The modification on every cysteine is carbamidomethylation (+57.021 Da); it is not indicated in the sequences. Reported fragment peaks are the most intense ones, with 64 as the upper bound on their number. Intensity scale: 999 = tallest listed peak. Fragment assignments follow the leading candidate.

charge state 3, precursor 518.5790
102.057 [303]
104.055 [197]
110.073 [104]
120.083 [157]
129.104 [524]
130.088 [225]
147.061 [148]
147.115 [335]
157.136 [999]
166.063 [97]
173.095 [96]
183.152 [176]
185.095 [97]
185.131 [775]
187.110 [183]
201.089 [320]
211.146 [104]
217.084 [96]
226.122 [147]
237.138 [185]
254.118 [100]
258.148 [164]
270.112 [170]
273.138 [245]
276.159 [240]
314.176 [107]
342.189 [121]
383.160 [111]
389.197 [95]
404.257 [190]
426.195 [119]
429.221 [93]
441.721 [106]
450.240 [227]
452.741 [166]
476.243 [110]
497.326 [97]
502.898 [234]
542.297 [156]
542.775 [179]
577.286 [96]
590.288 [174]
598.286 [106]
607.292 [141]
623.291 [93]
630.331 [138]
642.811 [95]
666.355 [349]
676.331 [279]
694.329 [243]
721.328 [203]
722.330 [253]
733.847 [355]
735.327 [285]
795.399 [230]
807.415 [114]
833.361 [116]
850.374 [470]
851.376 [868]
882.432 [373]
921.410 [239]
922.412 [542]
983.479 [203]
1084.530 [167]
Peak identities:
102.057,immonium E
120.083,immonium F
129.104,y1-18
130.088,y1-17
147.115,y1
254.118,Q[Ammonia-loss]AA internal
258.148,y2-18
270.112,b3
276.159,y2
383.160,Q[Ammonia-loss]AAE internal
389.197,y6-18(2+)
404.257,y3
441.721,y7(2+)
598.286,y10-18(2+)
607.292,y10(2+)
642.811,y11(2+)
666.355,y5
733.847,y13(2+)
795.399,y6
882.432,y7
983.479,y8
1084.530,y9
Candidates:
* SQ[Ammonia-loss]AAETTSEFDKEK [favoured, 70%]
* something unlisted [outside chance, 30%]

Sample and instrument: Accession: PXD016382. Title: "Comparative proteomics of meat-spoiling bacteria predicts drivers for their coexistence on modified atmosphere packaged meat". Experimental condition: material: bacterial cells; medium: meat simulation medium; time: exponential growth phase. Proteolysis was carried out with trypsin. Data were collected with HCD fragmentation on Q Exactive HF-X.